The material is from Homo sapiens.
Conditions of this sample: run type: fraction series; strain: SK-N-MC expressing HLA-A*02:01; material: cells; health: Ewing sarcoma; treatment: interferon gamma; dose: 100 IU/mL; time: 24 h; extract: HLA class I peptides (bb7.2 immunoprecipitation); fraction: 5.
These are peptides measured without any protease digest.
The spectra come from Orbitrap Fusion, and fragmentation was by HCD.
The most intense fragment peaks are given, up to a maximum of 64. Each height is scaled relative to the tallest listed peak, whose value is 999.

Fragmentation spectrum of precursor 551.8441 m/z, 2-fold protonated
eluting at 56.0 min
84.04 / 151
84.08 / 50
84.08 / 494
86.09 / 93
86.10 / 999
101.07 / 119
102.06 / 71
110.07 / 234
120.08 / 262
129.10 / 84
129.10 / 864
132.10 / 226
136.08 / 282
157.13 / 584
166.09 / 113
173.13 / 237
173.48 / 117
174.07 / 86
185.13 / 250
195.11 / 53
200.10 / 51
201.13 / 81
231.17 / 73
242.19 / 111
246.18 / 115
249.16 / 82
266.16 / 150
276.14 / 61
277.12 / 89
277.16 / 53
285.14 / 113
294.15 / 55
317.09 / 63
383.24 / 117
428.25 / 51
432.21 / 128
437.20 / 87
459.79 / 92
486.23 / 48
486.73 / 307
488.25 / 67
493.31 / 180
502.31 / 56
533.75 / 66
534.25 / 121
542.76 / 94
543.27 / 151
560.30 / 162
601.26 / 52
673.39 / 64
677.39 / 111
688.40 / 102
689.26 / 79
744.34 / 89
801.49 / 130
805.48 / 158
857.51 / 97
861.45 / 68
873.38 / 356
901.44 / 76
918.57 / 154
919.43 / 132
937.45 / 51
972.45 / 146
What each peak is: y2 (246.18), y3 (383.24), y5 (677.39), y6 (805.48), y7 (918.57), y7++ (459.79), b2 (185.13), b7 (857.51), b8++ (493.31), a2 (157.13), FFH internal (432.21), KFFH internal (560.30), immonium K-NH3 (84.08), immonium L/I (86.10), immonium H (110.07), immonium F (120.08)
Proposed peptide: AILKFFHKV [high]
Mods: none
Calculated mass: 1101.6699 Da
Precursor error: +3.4 ppm
Observed mass: 1101.674 Da
Stretches of unproven order: A1-I2